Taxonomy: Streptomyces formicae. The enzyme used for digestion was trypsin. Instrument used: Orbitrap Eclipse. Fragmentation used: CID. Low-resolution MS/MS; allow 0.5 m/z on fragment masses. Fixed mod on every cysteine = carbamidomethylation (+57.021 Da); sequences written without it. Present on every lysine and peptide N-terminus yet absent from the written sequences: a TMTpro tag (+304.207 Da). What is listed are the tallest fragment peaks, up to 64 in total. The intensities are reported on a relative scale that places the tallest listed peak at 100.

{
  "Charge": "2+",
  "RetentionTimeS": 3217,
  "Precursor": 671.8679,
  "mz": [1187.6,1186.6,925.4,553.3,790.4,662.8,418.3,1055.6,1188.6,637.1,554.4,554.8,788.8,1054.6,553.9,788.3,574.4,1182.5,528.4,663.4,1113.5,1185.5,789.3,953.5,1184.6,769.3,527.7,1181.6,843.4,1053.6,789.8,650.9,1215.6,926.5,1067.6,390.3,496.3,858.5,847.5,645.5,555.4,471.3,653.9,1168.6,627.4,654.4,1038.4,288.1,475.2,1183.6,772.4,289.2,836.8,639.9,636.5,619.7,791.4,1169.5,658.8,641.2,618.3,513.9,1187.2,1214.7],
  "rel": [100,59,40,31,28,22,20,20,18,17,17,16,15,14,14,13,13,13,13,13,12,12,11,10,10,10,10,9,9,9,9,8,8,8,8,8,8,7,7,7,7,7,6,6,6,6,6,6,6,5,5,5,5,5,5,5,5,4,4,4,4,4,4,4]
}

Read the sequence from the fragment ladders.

In neutral form, the 2+ precursor at m/z 671.8679 has a mass of 1341.721 Da.

The y ions, taken from the C-terminus, build up from water plus a proton (19.018):
y? 553.3: +534.3 = a gap, not read here
y? 769.3: +216.0 = perhaps D + T, or E + S (order unknown)
y? 925.4: +156.1 = perhaps R, or G + V (order unknown)
Subtracting the last y ion from MH+: 417.3 = L/I with the terminal +304.21

The b ladder begins at 1.007 (a proton) and is read from the N-terminus:
b1 418.3: +417.3 = L/I with the terminal +304.21
b2 475.2: +56.9 = G
b3 574.4: +99.2 = V
b5 790.4: +216.0 = perhaps D + T, or E + S (order unknown)
b6 953.5: +163.1 = Y
b7 1067.6: +114.1 = N
b8 1168.6: +101.0 = T
From the final b ion to the full peptide (MH+, water subtracted): 156.1 = R

From these steps alone: LGV{216.0}YNTR. L stands for leucine or isoleucine, which have the same mass.

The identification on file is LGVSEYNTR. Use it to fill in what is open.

Gap 216.0 -> SE (216.075)
Peptide mass: 1341.721 Da (calculated).

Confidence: 99%
Annotated peaks: [(553.3, "y4+"), (769.3, "y6+ +SE"), (925.4, "y8+ +GV"), (418.3, "b1+ +L"), (475.2, "b2+ +G"), (574.4, "b3+ +V"), (790.4, "b5+ +SE"), (953.5, "b6+ +Y"), (1067.6, "b7+ +N"), (1168.6, "b8+ +T"), (772.4, "b5-H2O+"), (662.8, "precursor-H2O++"), (791.4, "b5+ M+1"), (926.5, "y8+ M+1"), (1169.5, "b8+ M+1")]